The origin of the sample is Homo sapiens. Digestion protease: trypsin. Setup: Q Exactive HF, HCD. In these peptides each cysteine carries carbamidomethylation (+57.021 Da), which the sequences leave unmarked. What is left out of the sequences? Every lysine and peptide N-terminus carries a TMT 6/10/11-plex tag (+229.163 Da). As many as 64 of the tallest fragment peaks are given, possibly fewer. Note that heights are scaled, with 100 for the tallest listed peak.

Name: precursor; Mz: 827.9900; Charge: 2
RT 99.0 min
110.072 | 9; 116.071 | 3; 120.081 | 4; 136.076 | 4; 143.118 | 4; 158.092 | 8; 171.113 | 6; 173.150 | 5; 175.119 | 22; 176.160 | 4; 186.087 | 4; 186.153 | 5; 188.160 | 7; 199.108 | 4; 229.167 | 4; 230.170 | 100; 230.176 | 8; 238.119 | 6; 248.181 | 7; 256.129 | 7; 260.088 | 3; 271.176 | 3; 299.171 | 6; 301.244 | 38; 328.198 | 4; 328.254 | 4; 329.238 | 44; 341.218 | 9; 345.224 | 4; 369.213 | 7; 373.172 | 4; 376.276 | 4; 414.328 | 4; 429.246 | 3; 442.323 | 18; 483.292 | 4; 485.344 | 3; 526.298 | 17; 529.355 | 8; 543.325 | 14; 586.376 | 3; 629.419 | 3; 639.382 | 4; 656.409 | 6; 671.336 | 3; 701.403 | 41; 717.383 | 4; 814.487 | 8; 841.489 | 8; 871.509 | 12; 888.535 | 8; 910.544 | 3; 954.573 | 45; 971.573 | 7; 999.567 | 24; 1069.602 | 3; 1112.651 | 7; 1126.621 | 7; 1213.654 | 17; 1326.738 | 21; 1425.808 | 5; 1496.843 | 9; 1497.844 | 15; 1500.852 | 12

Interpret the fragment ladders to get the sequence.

The precursor at m/z 827.9900 with charge 2+ has a neutral mass of 1653.965 Da.

y ladder, starting at 19.018 for water plus a proton, read from the C-terminus:
y1 175.119: +156.101 = R
y3 345.224: +170.105 = a gap that fits A + V, or G + L/I (order open)
y5 543.325: +198.101 = a gap that fits P + T (order open)
y6 656.409: +113.084 = L/I
y8 841.489: +185.080 = a gap that fits A + N, or G + Q (order open)
y9 954.573: +113.084 = L/I
y10 1069.602: +115.029 = D
y11 1126.621: +57.019 = G
y12 1213.654: +87.033 = S
y13 1326.738: +113.084 = L/I
Between the last y ion and the whole peptide (MH+): 328.23 = V with the terminal +229.16

The b-ion series, read from the N-terminus, with a start of 1.007 (one proton):
b1 329.238: +328.231 = V with the terminal +229.16
b2 442.323: +113.085 = L/I
b3 529.355: +87.032 = S
b4 586.376: +57.021 = G
b5 701.403: +115.027 = D
b6 814.487: +113.084 = L/I
b7 871.509: +57.022 = G
b8 999.567: +128.058 = Q
b9 1112.651: +113.084 = L/I

Sequence with mass gaps: VLSGDLGQL[198.101 Da][170.105 Da]R. Any L could be I.

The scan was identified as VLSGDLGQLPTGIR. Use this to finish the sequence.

Gap 198.101 -> PT (198.100)
Gap 170.105 -> GI (170.106)
Peptide mass: 1653.962 Da (calculated).

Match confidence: 99%
Explained peaks: 143.118: int. LG-CO | 158.092: y1-NH3 | 171.113: int. LG | 175.119: y1 | 186.087: int. GQ | 199.108: int. PT | 230.170: cleaved tag | 238.119: int. PTG-H2O | 256.129: int. PTG | 260.088: int. SGD | 271.176: y2-NH3 | 299.171: int. LGQ | 301.244: a1 | 328.198: y3-NH3 | 329.238: b1 | 345.224: y3 | 369.213: int. LPTG | 373.172: int. LSGD | 414.328: a2 | 429.246: y4-NH3 | 442.323: b2 | 526.298: y5-NH3 | 529.355: b3 | 543.325: y5 | 586.376: b4 | 639.382: y6-NH3 | 656.409: y6 | 701.403: b5 | 814.487: b6 | 841.489: y8 | 871.509: b7 | 954.573: y9 | 971.573: a8 | 999.567: b8 | 1069.602: y10 | 1112.651: b9 | 1126.621: y11 | 1213.654: y12 | 1326.738: y13